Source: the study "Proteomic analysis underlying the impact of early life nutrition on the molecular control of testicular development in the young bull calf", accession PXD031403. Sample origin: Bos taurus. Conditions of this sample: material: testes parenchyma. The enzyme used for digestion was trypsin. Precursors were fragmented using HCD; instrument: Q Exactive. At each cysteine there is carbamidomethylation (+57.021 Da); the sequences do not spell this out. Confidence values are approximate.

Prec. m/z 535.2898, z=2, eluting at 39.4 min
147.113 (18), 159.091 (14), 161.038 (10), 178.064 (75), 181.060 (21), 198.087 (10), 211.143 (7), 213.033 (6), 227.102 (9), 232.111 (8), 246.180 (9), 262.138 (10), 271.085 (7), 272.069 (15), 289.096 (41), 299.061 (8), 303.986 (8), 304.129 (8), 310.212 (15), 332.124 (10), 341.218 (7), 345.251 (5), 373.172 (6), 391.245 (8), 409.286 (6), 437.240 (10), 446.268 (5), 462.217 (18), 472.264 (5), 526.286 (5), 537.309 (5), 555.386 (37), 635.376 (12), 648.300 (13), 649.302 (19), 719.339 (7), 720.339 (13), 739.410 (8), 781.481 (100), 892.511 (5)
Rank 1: CQPEPLVVK
Probability: 99%
Bonds covered: 5 of 8 | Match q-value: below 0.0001
Peak identities: y1 = 147.11; internal PL = 211.14; internal PE = 227.10; y2 = 246.18; b2-H2O = 271.09; b2-NH3 = 272.07; b2 = 289.10; internal PLV = 310.21; y3 = 345.25; y7²⁺ = 391.25; internal PEPL = 437.24; y8-H2O²⁺ = 446.27; prec-H2O²⁺ = 526.29; y5 = 555.39; internal PEPLVV = 635.38; y7 = 781.48; y8-NH3 = 892.51